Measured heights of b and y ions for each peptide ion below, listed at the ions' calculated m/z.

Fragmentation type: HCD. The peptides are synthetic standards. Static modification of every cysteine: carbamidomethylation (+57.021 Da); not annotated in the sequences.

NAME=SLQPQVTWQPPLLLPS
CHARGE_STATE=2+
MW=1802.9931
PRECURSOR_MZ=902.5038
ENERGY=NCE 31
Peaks
201.123:8 = b2
203.103:100 = y2
316.187:8 = y3
329.182:7 = b3
426.235:7 = b4
554.293:4 = b5
653.362:13 = b6
736.460:36 = y7
754.409:4 = b7
940.489:5 = b8
1068.547:14 = b9
1165.600:1 = b10
1375.737:1 = b12
1601.905:2 = b14

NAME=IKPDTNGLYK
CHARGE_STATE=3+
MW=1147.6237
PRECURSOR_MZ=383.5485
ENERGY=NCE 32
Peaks
147.113:100 = y1
242.186:11 = b2
310.176:93 = y2
423.260:10 = y3
454.230:5 = y8(2+)
454.266:4 = b4
480.282:36 = y4
501.766:5 = b9(2+)
518.277:8 = y9(2+)
555.314:3 = b5
594.325:11 = y5
695.372:7 = y6
726.378:9 = b7
810.399:11 = y7
907.452:14 = y8

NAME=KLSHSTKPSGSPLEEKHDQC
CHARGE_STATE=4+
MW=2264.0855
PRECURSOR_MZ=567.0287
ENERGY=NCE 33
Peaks
179.048:100 = y1
242.186:5 = b2
280.100:2 = y4(2+)
307.107:10 = y2
327.682:2 = b6(2+)
329.218:3 = b3
344.148:5 = y5(2+)
370.868:2 = b11(3+)
391.730:30 = b7(2+)
403.219:14 = b12(3+)
408.669:9 = y6(2+)
422.134:2 = y3
440.256:2 = b8(2+)
466.277:11 = b4
473.190:2 = y7(2+)
483.772:2 = b9(2+)
495.221:41 = y13(3+)
537.919:2 = y14(3+)
553.309:4 = b5
555.799:34 = b11(2+)
559.193:10 = y4
578.259:17 = y9(2+)
600.612:5 = y16(3+)
604.325:4 = b12(2+)
621.775:2 = y10(2+)
646.299:7 = y17(3+)
650.285:10 = y11(2+)
653.669:23 = b18(3+)
654.357:25 = b6
660.867:11 = b13(2+)
675.309:25 = y18(3+)
687.288:7 = y5
693.801:17 = y12(2+)
696.355:18 = b19(3+)
713.004:16 = y19(3+)
742.328:60 = y13(2+)
782.452:18 = b7
789.910:3 = b15(2+)
816.331:9 = y6
900.415:4 = y16(2+)
945.373:11 = y7
1058.457:2 = y8
1155.510:4 = y9

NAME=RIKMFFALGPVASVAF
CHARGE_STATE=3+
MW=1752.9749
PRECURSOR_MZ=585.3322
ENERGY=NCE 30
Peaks
166.086:100 = y1
237.123:43 = y2
270.192:5 = b2
532.807:31 = b9(2+)
581.334:7 = b10(2+)
630.868:34 = b11(2+)
666.386:24 = b12(2+)
709.902:28 = b13(2+)
759.437:3 = b14(2+)
794.955:6 = b15(2+)
894.502:4 = b7
1007.586:8 = b8
1064.607:7 = b9